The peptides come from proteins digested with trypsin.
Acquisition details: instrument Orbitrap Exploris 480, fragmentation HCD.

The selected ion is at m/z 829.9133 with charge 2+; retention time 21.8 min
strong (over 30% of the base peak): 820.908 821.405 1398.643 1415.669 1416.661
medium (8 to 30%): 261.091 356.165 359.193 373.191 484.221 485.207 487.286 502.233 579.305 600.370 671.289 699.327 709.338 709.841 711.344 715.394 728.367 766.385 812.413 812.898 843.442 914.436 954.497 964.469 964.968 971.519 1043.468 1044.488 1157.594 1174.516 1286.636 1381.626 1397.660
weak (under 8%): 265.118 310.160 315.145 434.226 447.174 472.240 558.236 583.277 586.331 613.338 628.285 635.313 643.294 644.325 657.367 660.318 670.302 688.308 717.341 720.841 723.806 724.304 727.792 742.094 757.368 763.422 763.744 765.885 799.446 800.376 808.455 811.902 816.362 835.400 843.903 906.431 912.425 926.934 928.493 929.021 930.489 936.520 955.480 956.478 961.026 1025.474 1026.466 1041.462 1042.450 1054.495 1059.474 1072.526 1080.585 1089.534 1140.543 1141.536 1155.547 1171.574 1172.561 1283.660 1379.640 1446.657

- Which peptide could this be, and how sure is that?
  QLMEWQQDLKDPK (prob. 99%)

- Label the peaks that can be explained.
    261.091 int(ME)
  315.145 int(WQ)
  356.165 b3-NH3+
  359.193 y3+
  373.191 b3+
  472.240 int(DLKD)
  484.221 b4-H2O+
  485.207 b4-NH3+
  487.286 y4+
  502.233 b4+
  579.305 y9++
  600.370 y5+
  635.313 y10-NH3++
  660.318 a5+
  670.302 b5-H2O+
  671.289 b5-NH3+
  688.308 b5+
  699.327 b11-H2O++
  709.338 y11++
  709.841 y11++ isotope
  715.394 y6+
  757.368 y12-NH3++
  765.885 y12++
  766.385 y12++ isotope
  816.362 b6+
  820.908 prec-H2O++
  821.405 prec-NH3++
  843.442 y7+
  954.497 y8-NH3+
  971.519 y8+
  1041.462 b8-H2O+
  1042.450 b8-NH3+
  1059.474 b8+
  1157.594 y9+
  1172.561 b9+
  1286.636 y10+
  1397.660 b11-H2O+
  1398.643 b11-NH3+
  1415.669 b11+
  1416.661 b11+ isotope